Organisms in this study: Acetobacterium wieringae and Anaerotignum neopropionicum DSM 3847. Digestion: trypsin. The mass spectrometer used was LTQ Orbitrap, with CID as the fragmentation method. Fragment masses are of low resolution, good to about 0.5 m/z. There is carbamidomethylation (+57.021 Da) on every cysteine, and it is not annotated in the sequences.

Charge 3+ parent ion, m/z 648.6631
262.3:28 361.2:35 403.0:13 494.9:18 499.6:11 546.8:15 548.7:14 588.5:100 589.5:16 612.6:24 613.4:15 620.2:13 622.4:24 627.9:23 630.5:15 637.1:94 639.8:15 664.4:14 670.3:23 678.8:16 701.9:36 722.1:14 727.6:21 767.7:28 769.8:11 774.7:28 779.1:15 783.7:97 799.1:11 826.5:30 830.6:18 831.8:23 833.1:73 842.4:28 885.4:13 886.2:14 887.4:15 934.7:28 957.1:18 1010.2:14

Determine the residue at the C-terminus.
R = arginine.

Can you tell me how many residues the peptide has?
17 residues long.

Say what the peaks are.
y2 262.3
y5 588.5
y7 830.6
y9^2+ 494.9
b11^2+ 622.4
b15^2+ 842.4
b14-H2O^2+ 783.7
b15-H2O^2+ 833.1
b7 or b16^2+ 885.4
y5 13C 589.5

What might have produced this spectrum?
1. VKTDYDYATGELNIVSR 0.99

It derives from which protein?
GGGtGRT protein (ACWI_02130, A0A1F2PNP9, Acetobacterium wieringae), residues 173 to 189 (other genes whose proteins hold it: 1).

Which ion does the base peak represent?
The ion at m/z 588.5 is y5, corresponding to the last 5 residues (NIVSR), charge 1+.